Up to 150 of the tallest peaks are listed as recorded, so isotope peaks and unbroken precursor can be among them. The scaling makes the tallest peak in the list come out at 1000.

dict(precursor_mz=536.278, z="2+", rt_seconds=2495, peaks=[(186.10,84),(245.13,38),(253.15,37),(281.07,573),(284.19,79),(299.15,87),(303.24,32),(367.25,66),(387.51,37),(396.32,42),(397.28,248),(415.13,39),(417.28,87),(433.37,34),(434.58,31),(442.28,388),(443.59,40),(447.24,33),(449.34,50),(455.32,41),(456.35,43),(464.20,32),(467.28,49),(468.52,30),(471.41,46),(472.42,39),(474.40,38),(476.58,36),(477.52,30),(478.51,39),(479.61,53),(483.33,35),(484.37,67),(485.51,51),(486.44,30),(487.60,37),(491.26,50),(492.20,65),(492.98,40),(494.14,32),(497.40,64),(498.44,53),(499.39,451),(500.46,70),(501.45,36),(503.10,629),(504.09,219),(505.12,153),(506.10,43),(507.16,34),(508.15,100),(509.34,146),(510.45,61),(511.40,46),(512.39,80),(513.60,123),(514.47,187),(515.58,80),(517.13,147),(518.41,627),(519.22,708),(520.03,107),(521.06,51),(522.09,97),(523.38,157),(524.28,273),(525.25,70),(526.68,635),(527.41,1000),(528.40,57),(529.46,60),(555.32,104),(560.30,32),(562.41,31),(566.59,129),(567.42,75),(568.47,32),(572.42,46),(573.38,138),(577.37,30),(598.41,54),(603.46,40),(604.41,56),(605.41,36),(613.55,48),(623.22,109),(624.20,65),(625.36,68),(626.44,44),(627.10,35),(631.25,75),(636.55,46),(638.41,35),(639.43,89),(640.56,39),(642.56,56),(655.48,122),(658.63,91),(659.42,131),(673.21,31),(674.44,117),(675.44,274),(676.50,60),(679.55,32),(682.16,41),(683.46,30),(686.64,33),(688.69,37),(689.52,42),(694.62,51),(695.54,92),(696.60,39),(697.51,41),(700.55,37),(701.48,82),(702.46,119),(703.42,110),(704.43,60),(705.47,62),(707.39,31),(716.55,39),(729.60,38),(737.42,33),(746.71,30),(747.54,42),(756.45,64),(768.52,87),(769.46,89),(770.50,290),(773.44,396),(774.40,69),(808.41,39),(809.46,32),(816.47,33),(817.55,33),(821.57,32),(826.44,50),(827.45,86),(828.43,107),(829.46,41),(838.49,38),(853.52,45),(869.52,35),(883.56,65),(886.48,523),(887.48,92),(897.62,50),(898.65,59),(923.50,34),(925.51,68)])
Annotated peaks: 397.28 [y3], 512.39 [y4], 659.42 [y5], 773.44 [y6], 886.48 [y7], 186.10 [b2], 299.15 [b3], 560.30 [b5], 675.44 [b6], 838.49 [b7], 925.51 [b8], 396.32 [b4-NH3], 527.41 [p-H2O^2], 676.50 [b6 iso1], 774.40 [y6 iso1], 887.48 [y7 iso1]
Hits:
#1 GKINFDYSK, 0.98
Modified residues: none; Formula: C49H74N12O15; Calculated monoisotopic mass: 1070.5397 Da; Intensity explained: 21%; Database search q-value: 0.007; From protein: Glucose-6-phosphate isomerase (pgi, Q180C9); Organism: Clostridioides difficile

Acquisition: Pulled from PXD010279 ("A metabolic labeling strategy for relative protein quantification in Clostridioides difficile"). Organism of origin: Clostridioides difficile 630. Experimental condition: strain: 630Δerm; material: cells; extract: cytosolic protein fraction; medium: brain heart infusion (BHI) complex medium; time: late exponential phase; internal standard: 15N-labelled cells grown on 15N-CDCM. Protein cleavage by trypsin. Run on LTQ Orbitrap Velos, fragmented with CID. Expect fragment mass errors of up to 0.5 m/z.